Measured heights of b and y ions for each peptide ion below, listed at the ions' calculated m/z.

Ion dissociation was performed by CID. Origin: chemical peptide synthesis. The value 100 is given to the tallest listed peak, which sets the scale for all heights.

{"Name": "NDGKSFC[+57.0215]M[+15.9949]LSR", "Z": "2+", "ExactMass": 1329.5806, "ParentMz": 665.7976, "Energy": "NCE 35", "mz_array": [230.077,262.151,287.099,325.151,375.235,405.166,415.188,415.194,458.704,478.684,502.226,522.752,535.226,551.263,578.742,608.776,649.294,682.301,809.325,829.370,916.402,956.360,1044.496,1069.444,1101.518,1156.476,1216.545], "intensity_array": [5,4,6,1,4,1,7,7,2,1,8,13,1,94,1,18,6,16,2,29,100,2,4,3,4,3,1], "ion": ["b2","y2","b3","b6(2+)","y3","b7(2+)","y6(2+)","b4","y7(2+)","b8(2+)","b5","y8(2+)","b9(2+)","y9(2+)","b10(2+)","y10(2+)","b6","y5","b7","y6","y7","b8","y8","b9","y9","b10","y10"]}

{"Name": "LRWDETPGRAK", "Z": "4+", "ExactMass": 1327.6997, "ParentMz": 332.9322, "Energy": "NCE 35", "mz_array": [125.422,135.600,147.113,176.780,210.462,216.140,218.150,228.640,253.477,264.666,270.192,286.153,291.819,315.190,350.674,353.845,371.193,374.251,379.711,394.872,401.198,405.879,431.272,437.225,449.725,456.272,478.235,528.325,530.265,556.286,571.299,608.315,629.373,700.341,758.416,801.389], "intensity_array": [1,5,3,4,2,3,1,6,16,100,21,34,3,57,16,20,33,2,25,5,20,49,6,11,1,4,1,7,9,1,6,1,1,3,1,1], "ion": ["y3(3+)","b2(2+)","y1","y5(3+)","y6(3+)","y4(2+)","y2","b3(2+)","y7(3+)","y5(2+)","b2","b4(2+)","y8(3+)","y6(2+)","b5(2+)","y9(3+)","b9(3+)","y3","y7(2+)","b10(3+)","b6(2+)","y10(3+)","y4","y8(2+)","b7(2+)","b3","b8(2+)","y5","y9(2+)","b9(2+)","b4","y10(2+)","y6","b5","y7","b6"]}

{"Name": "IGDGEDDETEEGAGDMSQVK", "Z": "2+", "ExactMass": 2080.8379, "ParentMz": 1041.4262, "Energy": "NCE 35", "mz_array": [343.161,374.240,461.272,472.204,511.235,587.231,592.312,626.280,702.258,707.339,748.315,764.361,805.828,831.300,835.398,870.349,892.419,898.860,932.348,984.884,1021.462,1061.391,1150.505,1190.433,1247.455,1251.552,1318.492,1375.513,1380.595,1490.540,1495.622,1610.649,1621.581,1708.613,1739.691,1796.713,1836.671,1935.740,1968.761], "intensity_array": [1,2,12,4,1,8,31,1,13,11,1,61,1,10,22,2,100,8,7,15,61,9,40,23,6,55,19,2,22,22,26,17,5,1,1,1,4,7,1], "ion": ["b4","y3","y4","b5","y10(2+)","b6","y5","y12(2+)","b7","y6","y14(2+)","y7","y15(2+)","b8","y8","y16(2+)","y9","y17(2+)","b9","y19(2+)","y10","b10","y11","b11","b12","y12","b13","b14","y13","b15","y14","y15","b16","b17","y16","y17","b18","b19","y19"]}

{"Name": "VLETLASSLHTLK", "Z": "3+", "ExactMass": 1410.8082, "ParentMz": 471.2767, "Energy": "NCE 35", "mz_array": [147.113,181.126,213.160,260.197,306.197,342.202,349.713,361.245,393.229,428.748,443.250,485.290,498.303,526.293,535.814,556.334,600.335,611.388,627.371,633.359,656.877,698.420,714.403,785.452,801.435,856.489,914.519,969.573,1070.620], "intensity_array": [1,1,12,3,1,3,1,1,2,5,8,3,2,1,7,4,100,2,1,4,19,2,1,1,1,1,1,1,1], "ion": ["y1","y3(2+)","b2","y2","y5(2+)","b3","y6(2+)","y3","y7(2+)","y8(2+)","b4","y9(2+)","y4","b10(2+)","y10(2+)","b5","y11(2+)","y5","b6","b12(2+)","y12(2+)","y6","b7","y7","b8","y8","b9","y9","y10"]}